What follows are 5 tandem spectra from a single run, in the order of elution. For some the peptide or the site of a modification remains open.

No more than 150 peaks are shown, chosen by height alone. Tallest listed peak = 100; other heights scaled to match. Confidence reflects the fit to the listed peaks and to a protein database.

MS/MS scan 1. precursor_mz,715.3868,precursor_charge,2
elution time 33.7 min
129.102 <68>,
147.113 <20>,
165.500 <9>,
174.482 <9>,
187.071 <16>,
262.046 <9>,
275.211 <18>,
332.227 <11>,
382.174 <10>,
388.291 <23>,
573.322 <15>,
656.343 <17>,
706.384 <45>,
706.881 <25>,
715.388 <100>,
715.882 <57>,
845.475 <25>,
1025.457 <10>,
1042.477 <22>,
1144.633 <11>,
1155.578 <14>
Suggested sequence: unknown

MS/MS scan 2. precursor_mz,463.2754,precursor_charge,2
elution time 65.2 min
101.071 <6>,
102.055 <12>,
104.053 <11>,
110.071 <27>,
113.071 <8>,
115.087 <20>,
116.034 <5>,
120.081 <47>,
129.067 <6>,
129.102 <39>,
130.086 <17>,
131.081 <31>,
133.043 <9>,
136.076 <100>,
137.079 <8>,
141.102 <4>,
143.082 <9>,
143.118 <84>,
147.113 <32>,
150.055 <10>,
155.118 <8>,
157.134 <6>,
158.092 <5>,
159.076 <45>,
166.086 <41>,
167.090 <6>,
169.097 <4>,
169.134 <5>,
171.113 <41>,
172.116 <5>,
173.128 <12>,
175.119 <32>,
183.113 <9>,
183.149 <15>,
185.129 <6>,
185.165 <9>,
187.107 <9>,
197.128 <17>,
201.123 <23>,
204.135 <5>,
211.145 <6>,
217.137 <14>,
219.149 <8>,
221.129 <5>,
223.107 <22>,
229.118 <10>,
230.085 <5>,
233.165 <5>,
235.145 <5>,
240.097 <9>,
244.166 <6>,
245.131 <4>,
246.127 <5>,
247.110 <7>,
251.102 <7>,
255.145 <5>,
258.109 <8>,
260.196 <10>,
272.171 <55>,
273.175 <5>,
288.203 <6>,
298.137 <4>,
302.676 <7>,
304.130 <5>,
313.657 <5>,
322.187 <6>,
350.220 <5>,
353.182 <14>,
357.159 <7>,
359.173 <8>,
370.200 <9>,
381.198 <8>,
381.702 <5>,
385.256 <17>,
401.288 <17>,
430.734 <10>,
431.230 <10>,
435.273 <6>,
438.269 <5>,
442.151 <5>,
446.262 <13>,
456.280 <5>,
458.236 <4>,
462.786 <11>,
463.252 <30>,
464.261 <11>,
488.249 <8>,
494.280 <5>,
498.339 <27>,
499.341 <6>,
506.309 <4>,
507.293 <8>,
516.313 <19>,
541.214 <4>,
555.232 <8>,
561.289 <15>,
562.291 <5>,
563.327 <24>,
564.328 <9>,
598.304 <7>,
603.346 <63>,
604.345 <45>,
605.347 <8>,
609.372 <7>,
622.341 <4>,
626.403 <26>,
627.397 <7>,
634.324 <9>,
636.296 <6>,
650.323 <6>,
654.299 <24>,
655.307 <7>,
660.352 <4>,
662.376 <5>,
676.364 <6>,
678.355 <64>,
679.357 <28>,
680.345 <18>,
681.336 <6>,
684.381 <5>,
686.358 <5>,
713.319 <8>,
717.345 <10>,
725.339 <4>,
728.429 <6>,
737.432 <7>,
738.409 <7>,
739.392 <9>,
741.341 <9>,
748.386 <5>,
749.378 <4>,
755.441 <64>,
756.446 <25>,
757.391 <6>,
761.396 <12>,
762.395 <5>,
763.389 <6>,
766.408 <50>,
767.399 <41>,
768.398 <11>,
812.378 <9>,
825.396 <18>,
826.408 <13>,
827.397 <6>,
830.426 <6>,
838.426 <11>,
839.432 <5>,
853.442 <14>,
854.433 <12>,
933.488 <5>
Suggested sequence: AVEQLIPR (prob. 0.95)
Share of listed intensity explained: 21%
Annotation: 101.071 [imm. Q]; 102.055 [imm. E]; 143.118 [a2]; 158.092 [y1-NH3]; 171.113 [b2]; 172.116 [b2 isotope]; 175.119 [y1]; 255.145 [y2-NH3]; 272.171 [y2]; 273.175 [y2 isotope]; 385.256 [y3]; 498.339 [y4]; 499.341 [y4 isotope]; 609.372 [y5-NH3]; 626.403 [y5]; 737.432 [y6-H2O]; 738.409 [y6-NH3]; 755.441 [y6]; 756.446 [y6 isotope]
Probable second peptide in the scan: VM(ox)DGALFR/2 at m/z 462.73, with 247.110 [b2]; 322.187 [y2]; 435.273 [y3]; 506.309 [y4]; 563.327 [y5]; 678.355 [y6]; 825.396 [y7]

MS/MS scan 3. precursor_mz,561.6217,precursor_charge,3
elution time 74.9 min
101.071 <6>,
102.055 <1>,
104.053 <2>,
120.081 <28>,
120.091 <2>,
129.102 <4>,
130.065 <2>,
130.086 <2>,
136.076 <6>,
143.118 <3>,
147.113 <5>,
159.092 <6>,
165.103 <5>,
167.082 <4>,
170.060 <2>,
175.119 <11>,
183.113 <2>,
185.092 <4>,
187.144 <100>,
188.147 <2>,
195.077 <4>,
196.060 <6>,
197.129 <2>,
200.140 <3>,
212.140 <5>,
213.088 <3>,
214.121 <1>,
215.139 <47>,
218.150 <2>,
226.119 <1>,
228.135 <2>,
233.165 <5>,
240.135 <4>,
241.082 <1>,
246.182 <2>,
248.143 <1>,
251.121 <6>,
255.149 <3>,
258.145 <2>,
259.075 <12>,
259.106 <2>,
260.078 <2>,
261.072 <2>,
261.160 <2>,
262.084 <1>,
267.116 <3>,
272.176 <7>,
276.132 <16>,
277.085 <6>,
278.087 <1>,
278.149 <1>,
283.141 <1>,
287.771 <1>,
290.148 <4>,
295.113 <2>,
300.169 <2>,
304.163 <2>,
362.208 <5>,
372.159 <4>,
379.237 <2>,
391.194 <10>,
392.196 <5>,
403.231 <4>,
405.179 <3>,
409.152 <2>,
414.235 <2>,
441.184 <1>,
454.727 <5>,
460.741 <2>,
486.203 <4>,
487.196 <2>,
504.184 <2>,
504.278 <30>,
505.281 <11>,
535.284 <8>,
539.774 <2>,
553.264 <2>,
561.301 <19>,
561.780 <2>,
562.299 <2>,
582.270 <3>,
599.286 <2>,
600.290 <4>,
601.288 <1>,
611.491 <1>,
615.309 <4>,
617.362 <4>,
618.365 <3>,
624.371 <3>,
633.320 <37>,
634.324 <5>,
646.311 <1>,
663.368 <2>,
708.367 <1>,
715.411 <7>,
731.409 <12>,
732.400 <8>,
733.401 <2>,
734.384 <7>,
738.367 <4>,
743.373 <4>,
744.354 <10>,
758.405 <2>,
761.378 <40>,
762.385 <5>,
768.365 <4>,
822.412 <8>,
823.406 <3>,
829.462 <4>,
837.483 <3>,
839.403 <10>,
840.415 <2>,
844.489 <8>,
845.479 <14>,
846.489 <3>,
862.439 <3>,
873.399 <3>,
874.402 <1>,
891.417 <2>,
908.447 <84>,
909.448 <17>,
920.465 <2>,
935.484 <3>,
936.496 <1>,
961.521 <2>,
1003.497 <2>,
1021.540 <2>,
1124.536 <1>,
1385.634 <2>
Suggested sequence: none found
Some peaks fit a peptide that may have been co-isolated: EM(ox)LNILSER/2 at m/z 560.79, with 175.119 [y1]; 277.085 [b2]; 304.163 [y2]; 391.194 [y3]; 504.278 [y4]; 617.362 [y5]; 731.409 [y6]; 844.489 [y7]

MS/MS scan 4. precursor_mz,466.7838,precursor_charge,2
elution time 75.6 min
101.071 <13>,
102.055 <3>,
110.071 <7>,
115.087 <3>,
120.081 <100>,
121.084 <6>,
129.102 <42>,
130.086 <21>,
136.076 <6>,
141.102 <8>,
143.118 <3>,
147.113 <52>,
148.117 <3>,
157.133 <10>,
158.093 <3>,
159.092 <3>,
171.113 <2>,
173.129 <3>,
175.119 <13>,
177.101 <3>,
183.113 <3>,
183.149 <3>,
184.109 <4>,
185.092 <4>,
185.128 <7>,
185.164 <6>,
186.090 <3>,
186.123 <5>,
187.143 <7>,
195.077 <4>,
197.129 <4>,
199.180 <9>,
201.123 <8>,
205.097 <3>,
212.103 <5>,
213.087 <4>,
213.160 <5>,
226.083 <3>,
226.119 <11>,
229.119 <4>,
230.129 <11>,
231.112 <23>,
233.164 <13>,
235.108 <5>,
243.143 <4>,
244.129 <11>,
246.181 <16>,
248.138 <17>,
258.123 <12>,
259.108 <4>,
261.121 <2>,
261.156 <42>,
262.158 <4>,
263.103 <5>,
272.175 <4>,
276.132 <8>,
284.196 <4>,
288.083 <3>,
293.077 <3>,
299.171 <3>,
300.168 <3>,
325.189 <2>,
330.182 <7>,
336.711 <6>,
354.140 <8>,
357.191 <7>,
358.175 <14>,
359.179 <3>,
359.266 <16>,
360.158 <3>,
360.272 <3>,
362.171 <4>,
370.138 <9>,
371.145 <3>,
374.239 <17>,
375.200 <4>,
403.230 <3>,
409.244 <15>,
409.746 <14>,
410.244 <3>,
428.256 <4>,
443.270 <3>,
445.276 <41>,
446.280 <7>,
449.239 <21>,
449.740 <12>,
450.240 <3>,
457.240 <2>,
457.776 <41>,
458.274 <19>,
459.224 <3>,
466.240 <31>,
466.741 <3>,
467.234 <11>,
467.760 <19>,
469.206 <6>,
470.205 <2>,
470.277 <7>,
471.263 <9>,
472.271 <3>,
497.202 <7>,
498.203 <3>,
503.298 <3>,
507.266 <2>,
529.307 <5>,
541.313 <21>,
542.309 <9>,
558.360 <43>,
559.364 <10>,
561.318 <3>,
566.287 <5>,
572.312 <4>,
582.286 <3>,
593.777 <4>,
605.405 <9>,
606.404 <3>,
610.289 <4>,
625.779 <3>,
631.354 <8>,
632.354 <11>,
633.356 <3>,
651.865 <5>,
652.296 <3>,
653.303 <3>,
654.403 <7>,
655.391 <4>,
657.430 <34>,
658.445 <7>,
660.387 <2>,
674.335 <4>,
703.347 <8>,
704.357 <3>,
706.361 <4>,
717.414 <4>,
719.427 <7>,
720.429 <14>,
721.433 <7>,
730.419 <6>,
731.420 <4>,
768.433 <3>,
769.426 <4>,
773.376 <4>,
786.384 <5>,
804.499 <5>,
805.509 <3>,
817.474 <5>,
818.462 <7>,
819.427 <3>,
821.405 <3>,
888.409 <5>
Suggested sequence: QFVLAINK (prob. 0.99)
Share of listed intensity explained: 51%
Annotation: 101.071 [a1]; 120.081 [imm. F]; 121.084 [imm. F isotope]; 129.102 [y1-H2O]; 130.086 [y1-NH3]; 147.113 [y1]; 148.117 [y1 isotope]; 157.133 [int LA-CO]; 185.128 [int LA]; 185.164 [int VL-CO]; 213.160 [int VL]; 243.143 [y2-H2O]; 244.129 [y2-NH3]; 248.138 [a2]; 258.123 [b2-H2O]; 259.108 [b2-NH3]; 261.156 [y2]; 262.158 [y2 isotope]; 276.132 [b2]; 284.196 [int VLA]; 299.171 [int AIN]; 357.191 [b3-H2O]; 358.175 [b3-NH3]; 359.179 [b3-NH3 isotope]; 374.239 [y3]; 375.200 [b3]; 445.276 [y4]; 446.280 [y4 isotope]; 457.776 [prec-H2O++]; 458.274 [prec-H2O++ isotope]; 470.277 [b4-H2O]; 471.263 [b4-NH3]; 541.313 [b5-H2O]; 558.360 [y5]; 559.364 [y5 isotope]; 654.403 [b6-H2O]; 657.430 [y6]; 768.433 [b7-H2O]; 769.426 [b7-NH3]; 804.499 [y7]; 805.509 [y7 isotope]

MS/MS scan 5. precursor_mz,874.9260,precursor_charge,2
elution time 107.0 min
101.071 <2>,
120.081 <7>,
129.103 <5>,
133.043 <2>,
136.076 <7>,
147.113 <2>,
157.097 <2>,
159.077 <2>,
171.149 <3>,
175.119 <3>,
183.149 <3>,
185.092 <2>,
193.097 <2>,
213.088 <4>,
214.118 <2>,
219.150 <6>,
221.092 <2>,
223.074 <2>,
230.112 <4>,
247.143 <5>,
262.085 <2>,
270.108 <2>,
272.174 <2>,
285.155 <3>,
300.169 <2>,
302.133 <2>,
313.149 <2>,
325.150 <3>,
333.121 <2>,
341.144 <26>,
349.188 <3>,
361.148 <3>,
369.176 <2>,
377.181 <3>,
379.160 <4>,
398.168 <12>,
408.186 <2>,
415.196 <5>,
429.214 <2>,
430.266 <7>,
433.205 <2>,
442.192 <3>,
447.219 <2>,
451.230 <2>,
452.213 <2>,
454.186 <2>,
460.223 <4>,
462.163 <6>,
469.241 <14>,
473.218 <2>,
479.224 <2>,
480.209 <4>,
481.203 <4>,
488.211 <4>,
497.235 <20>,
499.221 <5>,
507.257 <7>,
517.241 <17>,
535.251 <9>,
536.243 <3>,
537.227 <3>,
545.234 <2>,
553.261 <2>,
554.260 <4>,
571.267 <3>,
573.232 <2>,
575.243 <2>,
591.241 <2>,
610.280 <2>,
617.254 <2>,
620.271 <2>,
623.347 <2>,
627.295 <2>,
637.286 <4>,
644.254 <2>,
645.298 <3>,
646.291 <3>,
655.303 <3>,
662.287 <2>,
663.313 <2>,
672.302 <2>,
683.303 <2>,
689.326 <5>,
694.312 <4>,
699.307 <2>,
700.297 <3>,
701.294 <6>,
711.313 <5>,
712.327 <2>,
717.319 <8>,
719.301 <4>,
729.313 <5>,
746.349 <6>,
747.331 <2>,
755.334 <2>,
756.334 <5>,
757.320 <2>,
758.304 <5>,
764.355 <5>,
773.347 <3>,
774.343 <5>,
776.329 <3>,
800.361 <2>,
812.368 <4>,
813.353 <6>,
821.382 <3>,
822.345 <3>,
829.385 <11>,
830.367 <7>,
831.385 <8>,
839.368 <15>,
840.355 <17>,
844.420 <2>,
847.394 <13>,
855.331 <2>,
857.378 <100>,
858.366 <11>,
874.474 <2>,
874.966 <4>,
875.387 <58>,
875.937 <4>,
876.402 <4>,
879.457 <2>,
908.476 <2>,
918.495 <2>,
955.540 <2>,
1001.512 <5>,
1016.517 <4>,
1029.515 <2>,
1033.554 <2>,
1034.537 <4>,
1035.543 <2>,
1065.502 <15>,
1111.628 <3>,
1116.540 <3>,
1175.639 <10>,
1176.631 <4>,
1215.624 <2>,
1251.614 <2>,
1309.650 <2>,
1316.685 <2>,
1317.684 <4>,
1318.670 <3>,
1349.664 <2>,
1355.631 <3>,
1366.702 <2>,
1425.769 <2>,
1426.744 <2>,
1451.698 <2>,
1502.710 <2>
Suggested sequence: not identified

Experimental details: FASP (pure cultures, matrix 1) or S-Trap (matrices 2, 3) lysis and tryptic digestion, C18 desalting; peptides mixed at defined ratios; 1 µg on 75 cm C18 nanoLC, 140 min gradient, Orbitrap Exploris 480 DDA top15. Protein digestion was performed with trypsin. Run on Orbitrap Exploris 480, fragmented with HCD.